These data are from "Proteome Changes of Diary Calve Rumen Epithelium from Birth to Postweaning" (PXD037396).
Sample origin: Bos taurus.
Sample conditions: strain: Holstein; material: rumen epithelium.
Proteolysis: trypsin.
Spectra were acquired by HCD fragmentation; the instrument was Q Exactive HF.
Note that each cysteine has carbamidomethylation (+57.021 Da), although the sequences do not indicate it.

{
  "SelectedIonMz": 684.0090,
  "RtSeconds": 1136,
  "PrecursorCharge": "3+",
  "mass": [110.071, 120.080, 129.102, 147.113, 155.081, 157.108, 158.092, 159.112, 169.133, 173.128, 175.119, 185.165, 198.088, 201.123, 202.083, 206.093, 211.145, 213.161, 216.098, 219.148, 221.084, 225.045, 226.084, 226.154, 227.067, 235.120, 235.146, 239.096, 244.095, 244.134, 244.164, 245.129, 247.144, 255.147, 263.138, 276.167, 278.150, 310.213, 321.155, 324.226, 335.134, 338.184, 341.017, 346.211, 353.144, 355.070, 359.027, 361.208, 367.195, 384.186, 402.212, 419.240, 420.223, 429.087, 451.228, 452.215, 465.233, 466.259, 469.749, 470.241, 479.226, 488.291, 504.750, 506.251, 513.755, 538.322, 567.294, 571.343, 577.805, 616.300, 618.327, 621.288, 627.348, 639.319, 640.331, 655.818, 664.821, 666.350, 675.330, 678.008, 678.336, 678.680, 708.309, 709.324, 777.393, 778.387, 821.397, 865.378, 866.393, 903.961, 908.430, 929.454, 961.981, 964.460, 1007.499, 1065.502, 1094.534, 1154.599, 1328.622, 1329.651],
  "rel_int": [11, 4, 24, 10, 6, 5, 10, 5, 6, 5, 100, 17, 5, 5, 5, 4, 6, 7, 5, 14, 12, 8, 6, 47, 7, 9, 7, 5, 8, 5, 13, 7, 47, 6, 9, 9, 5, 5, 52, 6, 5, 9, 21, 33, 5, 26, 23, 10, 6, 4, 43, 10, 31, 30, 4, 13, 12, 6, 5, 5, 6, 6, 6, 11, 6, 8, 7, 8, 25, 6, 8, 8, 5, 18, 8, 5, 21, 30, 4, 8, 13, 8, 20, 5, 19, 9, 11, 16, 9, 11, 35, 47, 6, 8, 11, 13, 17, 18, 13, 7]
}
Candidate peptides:
1. QDGPVPKPHSVSLSDTETR [99%]
Modified residues: none
Calculated monoisotopic mass: 2049.0127 Da
Precursor mass error: -3.7 ppm
Matched intensity: 33%
Protein: Vesicle-associated membrane protein-associated protein A (VAPA, Q0VCY1)
Protein's organism: Bos taurus
Order not fixed by the main ion series: Q1-D2, G3-V5, P6-K7, T16-E17
Fragment assignments: [(175.119, "y1"), (929.454, "b18-H2O^2+"), (908.430, "y8"), (664.821, "y12^2+"), (708.309, "y6"), (777.393, "y14^2+"), (1094.534, "y10"), (678.336, "prec-NH3^3+"), (1328.622, "y12"), (821.397, "y7"), (903.961, "y17^2+"), (1007.499, "y9"), (110.071, "Imm-H"), (506.251, "y4"), (158.092, "y1-NH3"), (276.167, "y2"), (244.095, "b2"), (678.008, "prec-H2O^3+"), (621.288, "y5"), (227.067, "b2-NH3"), (616.300, "y11^2+"), (479.226, "b5-H2O"), (226.084, "b2-H2O"), (513.755, "b10-NH3^2+"), (469.749, "b9-H2O^2+"), (216.098, "a2"), (655.818, "y12-H2O^2+"), (470.241, "b9-NH3^2+"), (157.108, "y1-H2O")]